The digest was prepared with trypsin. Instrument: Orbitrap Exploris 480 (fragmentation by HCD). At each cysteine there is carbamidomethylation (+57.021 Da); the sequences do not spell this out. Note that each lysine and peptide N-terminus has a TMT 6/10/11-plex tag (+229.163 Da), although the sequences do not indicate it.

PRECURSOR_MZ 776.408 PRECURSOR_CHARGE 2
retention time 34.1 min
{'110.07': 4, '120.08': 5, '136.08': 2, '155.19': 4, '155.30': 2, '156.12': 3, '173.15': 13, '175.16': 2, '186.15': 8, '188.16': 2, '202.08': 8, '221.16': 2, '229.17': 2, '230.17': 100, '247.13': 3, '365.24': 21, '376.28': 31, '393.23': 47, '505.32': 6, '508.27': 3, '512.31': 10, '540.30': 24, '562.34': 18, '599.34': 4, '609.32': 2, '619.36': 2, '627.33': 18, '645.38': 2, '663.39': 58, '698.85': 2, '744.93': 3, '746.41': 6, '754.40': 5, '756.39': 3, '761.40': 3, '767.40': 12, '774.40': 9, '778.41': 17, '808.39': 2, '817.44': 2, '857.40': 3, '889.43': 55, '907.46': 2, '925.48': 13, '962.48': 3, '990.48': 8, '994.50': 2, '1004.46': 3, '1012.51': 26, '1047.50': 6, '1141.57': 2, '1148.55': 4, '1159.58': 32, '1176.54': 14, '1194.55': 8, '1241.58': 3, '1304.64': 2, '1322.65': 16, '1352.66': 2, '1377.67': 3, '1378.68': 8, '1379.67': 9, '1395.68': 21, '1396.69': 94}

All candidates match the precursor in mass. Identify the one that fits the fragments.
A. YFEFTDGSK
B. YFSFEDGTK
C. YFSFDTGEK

C fits best.

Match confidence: 0.99
Peak labels: y1+ (376.28); y2+ (505.32); y3+ (562.34); y4+ (663.39); y5+ (778.41); y6+ (925.48); y7+ (1012.51); y8+ (1159.58); b1+ (393.23); b2+ (540.30); b3+ (627.33); b4+ (774.40); b5+ (889.43); b6+ (990.48); b7+ (1047.50); b8+ (1176.54); y4-H2O+ (645.38); y7-H2O+ (994.50); y8-H2O+ (1141.57); b3-H2O+ (609.32); b4-H2O+ (756.39); a1+ (365.24); a2+ (512.31); a3+ (599.34); a4+ (746.41); a6+ (962.48); a8+ (1148.55); p-H2O++ (767.40); immonium F (120.08); immonium Y (136.08); intact tag (230.17)